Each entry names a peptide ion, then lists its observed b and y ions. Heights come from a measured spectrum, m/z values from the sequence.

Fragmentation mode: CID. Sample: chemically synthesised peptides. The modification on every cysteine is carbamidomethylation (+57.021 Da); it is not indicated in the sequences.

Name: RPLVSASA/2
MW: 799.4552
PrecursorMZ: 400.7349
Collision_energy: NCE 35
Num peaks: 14
177.087 40 y2
233.660 2 b4^2+
248.124 6 y3
254.161 8 b2
312.695 12 b6^2+
335.156 29 y4
356.211 100 b7^2+
367.245 4 b3
434.225 2 y5
466.314 54 b4
547.309 4 y6
553.346 15 b5
624.383 83 b6
711.415 42 b7

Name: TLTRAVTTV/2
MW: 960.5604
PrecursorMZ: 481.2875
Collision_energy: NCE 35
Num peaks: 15
215.139 15 b2
219.134 24 y2
316.187 2 b3
320.182 42 y3
372.224 5 b7^2+
419.250 3 y4
422.748 35 b8^2+
430.764 4 y8^2+
472.288 100 b4
543.325 6 b5
642.393 95 b6
646.388 4 y6
743.441 42 b7
747.436 53 y7
844.489 23 b8

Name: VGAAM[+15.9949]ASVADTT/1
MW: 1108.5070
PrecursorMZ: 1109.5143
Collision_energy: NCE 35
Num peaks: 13
446.207 3 b5
517.244 11 b6
593.278 4 y6
604.276 11 b7
664.315 4 y7
703.344 48 b8
774.381 20 b9
811.350 6 y8
882.387 6 y9
889.408 100 b10
953.424 7 y10
990.456 98 b11
1010.446 3 y11

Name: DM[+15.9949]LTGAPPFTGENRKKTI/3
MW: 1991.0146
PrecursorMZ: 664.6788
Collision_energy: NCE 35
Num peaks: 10
263.070 11 b2
376.154 6 b3
477.201 9 b4
523.801 2 y9^2+
605.260 5 b6
694.388 32 y12^2+
729.907 6 y13^2+
758.418 93 y14^2+
808.941 100 y15^2+
865.483 46 y16^2+

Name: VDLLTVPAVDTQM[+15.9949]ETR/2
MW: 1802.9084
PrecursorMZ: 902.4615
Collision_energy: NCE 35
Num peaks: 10
328.187 1 b3
542.318 3 b5
582.272 1 y10^2+
641.387 13 b6
738.872 1 y13^2+
781.351 2 y6
995.446 2 y8
1163.536 100 y10
1262.604 6 y11
1363.652 4 y12

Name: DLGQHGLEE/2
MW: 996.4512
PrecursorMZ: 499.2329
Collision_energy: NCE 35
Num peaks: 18
148.060 26 y1
229.118 31 b2
277.103 21 y2
286.140 3 b3
361.185 3 b7^2+
385.177 94 y7^2+
390.187 2 y3
414.198 6 b4
425.706 42 b8^2+
441.719 18 y8^2+
447.209 4 y4
551.257 5 b5
584.267 7 y5
608.279 4 b6
712.326 3 y6
721.363 92 b7
769.348 96 y7
850.405 100 b8

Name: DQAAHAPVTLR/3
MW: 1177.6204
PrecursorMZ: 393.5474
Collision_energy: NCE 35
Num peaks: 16
175.119 2 y1
244.093 15 b2
288.203 1 y2
293.190 12 y5^2+
297.635 3 b6^2+
315.130 3 b3
328.708 4 y6^2+
389.251 2 y3
397.238 2 y7^2+
432.756 17 y8^2+
468.275 100 y9^2+
488.319 2 y4
523.226 3 b5
585.372 6 y5
594.263 3 b6
656.409 1 y6

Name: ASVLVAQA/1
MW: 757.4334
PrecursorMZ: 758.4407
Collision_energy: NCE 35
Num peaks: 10
258.145 2 b3
289.151 2 y3
371.229 14 b4
388.219 9 y4
470.297 63 b5
501.303 8 y5
541.334 63 b6
600.372 5 y6
669.393 100 b7
687.404 9 y7

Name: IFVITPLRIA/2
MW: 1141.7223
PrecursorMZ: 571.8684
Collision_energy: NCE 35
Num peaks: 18
203.139 3 y2
261.160 45 b2
335.716 2 y6^2+
359.240 6 y3
360.228 54 b3
441.792 8 y8^2+
470.803 29 b8^2+
472.324 4 y4
473.312 33 b4
515.326 8 y9^2+
527.345 22 b9^2+
670.425 100 y6
671.413 34 b6
783.509 75 y7
784.497 30 b7
882.577 70 y8
940.598 11 b8
1029.646 3 y9

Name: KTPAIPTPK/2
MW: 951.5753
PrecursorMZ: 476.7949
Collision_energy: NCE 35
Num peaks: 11
230.150 15 b2
244.166 2 y2
362.224 15 y7^2+
403.742 4 b8^2+
412.747 17 y8^2+
442.266 4 y4
511.324 2 b5
709.424 2 b7
723.440 100 y7
806.477 9 b8
824.488 37 y8